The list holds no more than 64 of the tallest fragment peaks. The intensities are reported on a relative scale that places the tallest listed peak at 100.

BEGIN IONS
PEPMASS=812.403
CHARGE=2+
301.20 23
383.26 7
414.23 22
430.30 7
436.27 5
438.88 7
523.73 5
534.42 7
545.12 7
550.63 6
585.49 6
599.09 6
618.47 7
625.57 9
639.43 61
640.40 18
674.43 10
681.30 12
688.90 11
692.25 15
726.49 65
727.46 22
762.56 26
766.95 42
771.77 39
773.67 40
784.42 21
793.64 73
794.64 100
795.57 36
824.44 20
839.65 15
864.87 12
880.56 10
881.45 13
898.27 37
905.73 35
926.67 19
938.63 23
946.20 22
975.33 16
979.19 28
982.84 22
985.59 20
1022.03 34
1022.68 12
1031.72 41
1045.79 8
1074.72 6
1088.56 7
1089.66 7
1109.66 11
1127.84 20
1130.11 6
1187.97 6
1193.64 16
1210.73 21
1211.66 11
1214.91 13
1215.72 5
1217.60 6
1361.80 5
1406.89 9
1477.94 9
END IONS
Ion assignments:
- y4, 414.23
- y12-H2O++, 599.09
- y6, 639.43
- y6 iso1, 640.40
- b6-NH3, 681.30
- y7, 726.49
- y7 iso1, 727.46
- y8, 839.65
- b8-H2O, 880.56
- b8-NH3, 881.45
- b8, 898.27
- y9, 926.67
- b9, 985.59
- y10-H2O, 1022.68
- y11-H2O, 1109.66
- y11, 1127.84
- b11-NH3, 1193.64
- b11, 1210.73
- b11 iso1, 1211.66
- y12, 1214.91
- y12 iso1, 1215.72
- y13, 1361.80
- b13, 1406.89
- b14, 1477.94
Rank 1: FDFSSNSLSPQPVAK
Chance of being right: 99%
Close rivals: n/a
Mods: none | Monoisotopic mass: 1622.7940 Da | Explained intensity: 36% | Cleavages seen: 10 of 14 | Order not shown by the fragments: F1-D2, S5-N6, P10-Q11, P12-V13

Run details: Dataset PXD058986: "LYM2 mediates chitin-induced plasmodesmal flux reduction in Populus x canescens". Sample species: Populus tremula x Populus alba. Recorded for this sample: strain: INRA 717-1B4; material: leaf; extract: chitin bead affinity pull-down, SDS-PAGE gel slice in-gel tryptic digest. The protease here was trypsin. Instrument | LTQ Orbitrap Velos. Fragment tolerance: 0.5 m/z.